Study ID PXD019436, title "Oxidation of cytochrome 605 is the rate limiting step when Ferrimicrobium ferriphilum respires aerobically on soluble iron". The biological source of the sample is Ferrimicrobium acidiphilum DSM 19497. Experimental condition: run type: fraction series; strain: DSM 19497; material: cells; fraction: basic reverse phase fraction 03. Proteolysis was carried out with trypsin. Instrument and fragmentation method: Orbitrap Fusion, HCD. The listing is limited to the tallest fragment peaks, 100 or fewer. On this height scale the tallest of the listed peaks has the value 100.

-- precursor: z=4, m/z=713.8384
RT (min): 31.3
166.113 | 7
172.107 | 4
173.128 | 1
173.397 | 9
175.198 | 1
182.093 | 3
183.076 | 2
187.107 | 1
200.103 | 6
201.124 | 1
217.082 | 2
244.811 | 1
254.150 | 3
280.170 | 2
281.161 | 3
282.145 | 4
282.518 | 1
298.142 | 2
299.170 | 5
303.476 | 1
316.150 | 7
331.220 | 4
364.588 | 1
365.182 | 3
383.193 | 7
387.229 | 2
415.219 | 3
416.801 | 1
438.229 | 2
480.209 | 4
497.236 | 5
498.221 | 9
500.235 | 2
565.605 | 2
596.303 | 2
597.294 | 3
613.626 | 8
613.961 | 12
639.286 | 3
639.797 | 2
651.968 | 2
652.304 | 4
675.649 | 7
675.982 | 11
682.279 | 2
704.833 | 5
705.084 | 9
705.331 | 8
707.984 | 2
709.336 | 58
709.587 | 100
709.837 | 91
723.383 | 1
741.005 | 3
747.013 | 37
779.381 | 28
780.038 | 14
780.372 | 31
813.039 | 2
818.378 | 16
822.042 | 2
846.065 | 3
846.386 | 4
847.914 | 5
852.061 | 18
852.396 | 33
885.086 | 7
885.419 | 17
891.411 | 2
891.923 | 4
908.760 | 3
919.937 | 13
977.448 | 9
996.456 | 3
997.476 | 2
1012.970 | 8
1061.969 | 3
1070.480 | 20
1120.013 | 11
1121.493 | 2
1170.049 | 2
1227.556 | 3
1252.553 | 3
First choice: QAVTDVVDADGSHPDLTQEEADLDRR (confidence 99%)
Elemental formula: C116H186N36O48
Explained intensity: 87%
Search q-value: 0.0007
Organism: Ferrimicrobium acidiphilum
Residues the ladder does not order: G11-S12, P14-D22, L23-D24
Assigned peaks: parent-NH3⁴⁺ (709.587); parent-NH3⁴⁺ M+1 (709.837); parent-H2O⁴⁺ (709.336); y20³⁺ (747.013); b17-H2O²⁺ (852.396); y21³⁺ M+1 (780.372); y13²⁺ (779.381); y19²⁺ (1070.480); y23³⁺ (852.061); y24³⁺ M+1 (885.419); y22³⁺ (818.378); y21³⁺ (780.038); y16²⁺ (919.937); y16³⁺ M+1 (613.961); y18³⁺ M+1 (675.982); y20²⁺ (1120.013); y17²⁺ (977.448); b5-NH3 (498.221); y16³⁺ (613.626); y18²⁺ (1012.970); internal-VTD (316.150); y18³⁺ (675.649); y2²⁺ (166.113); b4-NH3 (383.193); y24³⁺ (885.086); b2 (200.103); y14²⁺ (847.914); b3 (299.170); b5-H2O (497.236); b3-NH3 (282.145); y17³⁺ M+1 (652.304); a2 (172.107); y2 (331.220); b2-H2O (182.093); internal-VTDV (415.219); b10-H2O (996.456); b6-NH3 (597.294); b3-H2O (281.161); y19-NH3²⁺ (1061.969); b13-H2O²⁺ (639.286); y25³⁺ (908.760); b24-H2O²⁺ (1252.553); y14³⁺ (565.605); b2-NH3 (183.076); y17³⁺ (651.968); internal-TD (217.082); b6-H2O (596.303); y4²⁺ (280.170); internal-VTD-H2O (298.142); internal-VT (201.124); internal-VT-CO (173.128)